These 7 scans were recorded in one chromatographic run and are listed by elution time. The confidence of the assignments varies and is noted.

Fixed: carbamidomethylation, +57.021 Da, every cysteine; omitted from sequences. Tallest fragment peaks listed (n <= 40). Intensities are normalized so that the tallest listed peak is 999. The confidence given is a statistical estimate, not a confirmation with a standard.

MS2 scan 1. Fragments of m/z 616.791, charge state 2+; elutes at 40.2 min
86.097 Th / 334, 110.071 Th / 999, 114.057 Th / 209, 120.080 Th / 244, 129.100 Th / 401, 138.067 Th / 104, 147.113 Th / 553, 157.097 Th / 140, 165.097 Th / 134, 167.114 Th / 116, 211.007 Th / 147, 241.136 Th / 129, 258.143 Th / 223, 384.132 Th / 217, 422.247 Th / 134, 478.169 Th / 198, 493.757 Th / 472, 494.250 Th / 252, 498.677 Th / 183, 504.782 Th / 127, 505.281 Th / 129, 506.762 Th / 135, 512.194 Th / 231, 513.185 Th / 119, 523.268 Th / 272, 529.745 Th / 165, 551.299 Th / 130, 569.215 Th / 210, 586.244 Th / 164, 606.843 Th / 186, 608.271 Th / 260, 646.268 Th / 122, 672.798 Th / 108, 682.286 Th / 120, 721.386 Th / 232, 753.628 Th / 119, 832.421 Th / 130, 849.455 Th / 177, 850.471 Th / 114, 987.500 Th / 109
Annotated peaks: 147.11 (y1), 422.25 (y3), 721.39 (y6), 849.46 (y7), 493.76 (y8++), 384.13 (b3), 512.19 (b4), 569.22 (b5), 682.29 (b6), 258.14 (y2-NH3), 832.42 (y7-NH3), 608.27 (prec-NH3++), 86.10 (imm. L/I), 110.07 (imm. H), 120.08 (imm. F)
Hits:
#1 (fo)-SMHQGIEFQK - 70%
#2 S(fo)MHQGIEFQK - 20%
The doubt is over which residue is modified.
Neutral mass: 1231.567 Da

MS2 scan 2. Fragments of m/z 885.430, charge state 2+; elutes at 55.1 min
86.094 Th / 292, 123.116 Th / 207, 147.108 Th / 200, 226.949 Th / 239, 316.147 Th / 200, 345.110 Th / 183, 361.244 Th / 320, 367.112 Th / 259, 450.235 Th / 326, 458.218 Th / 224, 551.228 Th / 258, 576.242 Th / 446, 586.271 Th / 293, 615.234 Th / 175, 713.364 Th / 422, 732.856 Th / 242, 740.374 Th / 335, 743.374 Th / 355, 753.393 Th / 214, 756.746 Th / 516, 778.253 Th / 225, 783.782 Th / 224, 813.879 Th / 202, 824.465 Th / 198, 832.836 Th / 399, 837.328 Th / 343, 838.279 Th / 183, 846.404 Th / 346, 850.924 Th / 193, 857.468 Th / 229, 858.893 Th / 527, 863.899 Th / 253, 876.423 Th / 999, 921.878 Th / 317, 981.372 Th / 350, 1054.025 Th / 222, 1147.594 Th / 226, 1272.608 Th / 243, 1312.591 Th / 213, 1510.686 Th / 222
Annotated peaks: none
Hits: no peptide assigned
Neutral mass: 1768.845 Da

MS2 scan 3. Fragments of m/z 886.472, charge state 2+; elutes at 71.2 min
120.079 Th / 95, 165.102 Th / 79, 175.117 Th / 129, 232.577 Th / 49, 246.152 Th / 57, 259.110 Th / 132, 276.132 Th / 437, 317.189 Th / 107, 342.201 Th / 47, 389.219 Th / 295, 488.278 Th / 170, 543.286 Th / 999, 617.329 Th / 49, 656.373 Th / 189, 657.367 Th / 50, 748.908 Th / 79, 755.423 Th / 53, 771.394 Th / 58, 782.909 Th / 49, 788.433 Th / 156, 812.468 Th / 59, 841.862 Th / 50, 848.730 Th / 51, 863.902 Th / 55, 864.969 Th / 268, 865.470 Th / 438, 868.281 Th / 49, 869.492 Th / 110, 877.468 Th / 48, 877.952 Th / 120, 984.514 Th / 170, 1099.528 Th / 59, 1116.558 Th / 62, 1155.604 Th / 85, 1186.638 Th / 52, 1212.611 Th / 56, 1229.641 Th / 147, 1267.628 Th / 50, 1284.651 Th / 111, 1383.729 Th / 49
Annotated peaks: 175.12 (y1), 246.15 (y2), 317.19 (y3), 543.29 (y5), 656.37 (y6), 812.47 (y8), 869.49 (y9), 984.51 (y10), 1155.60 (y11), 1284.65 (y12), 1383.73 (y13), 748.91 (y14++), 276.13 (b2), 389.22 (b3), 488.28 (b4), 617.33 (b5), 788.43 (b6), 1116.56 (b10), 1229.64 (b11), 1267.63 (y12-NH3), 259.11 (b2-NH3), 771.39 (b6-NH3), 1099.53 (b10-NH3), 1212.61 (b11-NH3), 877.47 (prec-H2O++), 877.95 (prec-NH3++), 342.20 (int. LVE), 120.08 (imm. F)
Hits:
#1 FQLVEK(carb)DGGVIPEAAR - 90%
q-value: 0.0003 | Neutral mass: 1770.929 Da

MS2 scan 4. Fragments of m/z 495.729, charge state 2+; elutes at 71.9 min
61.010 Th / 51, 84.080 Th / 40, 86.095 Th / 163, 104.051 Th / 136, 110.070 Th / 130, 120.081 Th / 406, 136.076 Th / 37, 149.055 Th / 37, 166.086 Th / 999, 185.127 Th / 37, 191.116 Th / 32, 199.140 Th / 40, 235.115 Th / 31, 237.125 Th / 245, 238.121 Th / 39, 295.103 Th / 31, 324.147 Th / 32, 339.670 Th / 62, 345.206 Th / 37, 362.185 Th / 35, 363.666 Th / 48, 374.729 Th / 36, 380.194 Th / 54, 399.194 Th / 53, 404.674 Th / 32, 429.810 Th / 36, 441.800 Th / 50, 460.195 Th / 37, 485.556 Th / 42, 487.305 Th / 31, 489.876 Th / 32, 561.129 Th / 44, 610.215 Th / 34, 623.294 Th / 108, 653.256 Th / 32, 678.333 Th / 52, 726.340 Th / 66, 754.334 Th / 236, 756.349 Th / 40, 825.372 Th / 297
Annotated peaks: 166.09 (y1), 237.13 (y2), 380.19 (b3), 623.29 (b5), 754.33 (b6), 825.37 (b7), 362.19 (b3-H2O), 726.34 (a6), 324.15 (int. HW), 86.10 (imm. L/I), 104.05 (imm. M), 110.07 (imm. H), 120.08 (imm. F)
Hits:
#1 LEHWGMAF - 90%
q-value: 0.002 | Neutral mass: 989.443 Da | Peptide ends: one end was not made by the enzyme

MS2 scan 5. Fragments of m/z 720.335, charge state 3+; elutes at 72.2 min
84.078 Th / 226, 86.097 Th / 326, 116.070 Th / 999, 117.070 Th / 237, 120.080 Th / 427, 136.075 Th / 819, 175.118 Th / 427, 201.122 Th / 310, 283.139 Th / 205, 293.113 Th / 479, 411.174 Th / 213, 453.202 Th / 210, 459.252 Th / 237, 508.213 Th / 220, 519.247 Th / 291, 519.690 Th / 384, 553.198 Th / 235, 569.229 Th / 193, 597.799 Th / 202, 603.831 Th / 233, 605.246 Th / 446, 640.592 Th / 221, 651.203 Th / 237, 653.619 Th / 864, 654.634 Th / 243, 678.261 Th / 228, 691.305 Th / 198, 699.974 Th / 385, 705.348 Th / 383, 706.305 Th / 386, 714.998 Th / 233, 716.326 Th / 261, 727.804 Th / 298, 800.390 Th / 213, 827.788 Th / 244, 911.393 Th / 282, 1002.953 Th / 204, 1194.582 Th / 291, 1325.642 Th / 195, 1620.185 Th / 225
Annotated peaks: 175.12 (y1), 519.25 (y4), 705.35 (y6), 911.39 (y16++), 653.62 (y17+++), 201.12 (b2), 453.20 (b4), 519.69 (b9++), 569.23 (b10++), 727.80 (b13++), 86.10 (imm. L/I), 120.08 (imm. F)
Hits:
#1 SLHDEFGDDVAFVSVTNER with a sodium ion in place of a proton (+21.982 Da) (unlocalised) - 40%
Neutral mass: 2157.983 Da

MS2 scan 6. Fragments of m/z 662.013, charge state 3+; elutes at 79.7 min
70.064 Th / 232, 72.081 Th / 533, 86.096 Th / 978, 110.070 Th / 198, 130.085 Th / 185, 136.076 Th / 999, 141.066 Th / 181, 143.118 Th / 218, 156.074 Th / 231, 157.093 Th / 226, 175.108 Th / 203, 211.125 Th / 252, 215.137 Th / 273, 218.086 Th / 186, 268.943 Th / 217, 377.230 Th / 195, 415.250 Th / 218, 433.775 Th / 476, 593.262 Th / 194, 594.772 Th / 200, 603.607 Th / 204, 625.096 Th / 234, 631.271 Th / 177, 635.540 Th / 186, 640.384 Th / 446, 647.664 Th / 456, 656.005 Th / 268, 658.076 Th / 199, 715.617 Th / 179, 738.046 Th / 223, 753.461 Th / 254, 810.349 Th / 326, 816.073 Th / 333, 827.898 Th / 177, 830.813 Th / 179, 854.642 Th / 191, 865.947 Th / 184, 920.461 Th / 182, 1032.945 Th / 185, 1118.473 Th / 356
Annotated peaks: 640.38 (y6), 753.46 (y7), 377.23 (y7++), 433.78 (y8++), 865.95 (y15++), 141.07 (b1), 1118.47 (b9), 130.09 (y1-NH3), 656.01 (prec-H2O+++), 215.14 (int. IT), 70.06 (imm. P), 86.10 (imm. L/I), 110.07 (imm. H), 136.08 (imm. Y)
Hits:
#1 (carb)-PIEDRDDAYLITHALAK - 25%
Neutral mass: 1983.017 Da

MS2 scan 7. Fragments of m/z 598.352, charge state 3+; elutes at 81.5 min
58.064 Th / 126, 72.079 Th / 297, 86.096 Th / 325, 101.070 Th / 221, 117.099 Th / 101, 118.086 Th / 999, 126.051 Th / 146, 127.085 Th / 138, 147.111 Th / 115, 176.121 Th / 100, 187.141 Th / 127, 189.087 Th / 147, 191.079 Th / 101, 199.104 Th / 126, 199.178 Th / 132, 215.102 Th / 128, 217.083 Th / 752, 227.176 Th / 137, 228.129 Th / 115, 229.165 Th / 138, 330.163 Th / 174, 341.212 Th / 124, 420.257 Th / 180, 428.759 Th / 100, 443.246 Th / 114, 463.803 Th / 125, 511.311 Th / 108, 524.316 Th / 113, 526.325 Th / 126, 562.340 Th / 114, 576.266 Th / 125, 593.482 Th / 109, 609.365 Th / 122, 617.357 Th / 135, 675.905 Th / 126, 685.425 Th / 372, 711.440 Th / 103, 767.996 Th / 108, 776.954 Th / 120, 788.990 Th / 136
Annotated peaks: 147.11 (y1), 187.14 (y3++), 685.43 (y7), 428.76 (y8++), 562.34 (y11++), 675.91 (y13++), 788.99 (y15++), 526.33 (y15+++), 217.08 (b2), 330.16 (b3), 443.25 (b4), 420.26 (y8-NH3++), 617.36 (y12-H2O++), 524.32 (b5-H2O), 189.09 (a2), 199.18 (int. IL-CO), 227.18 (int. IL), 72.08 (imm. V), 86.10 (imm. L/I), 101.07 (imm. Q)
Hits:
#1 SEILVQGPLK(carb)GGPTILK - 40%
Neutral mass: 1792.034 Da

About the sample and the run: The material is from Haloferax mediterranei ATCC 33500. The sample: strain: R-4 (ATCC 33500); material: membrane fraction (detergent micelles); genotype: wild type; treatment: anaerobic with 50 mM nitrate (denitrifying); time: 6 days anaerobic incubation; medium: 20% salt water with 0.5% yeast extract; extract: Triton X-100 solubilised membrane proteins; method: reversed-phase peptide LC, positive ESI QTOF, Auto MS/MS. Digested with trypsin. Precursor fragmentation: CID.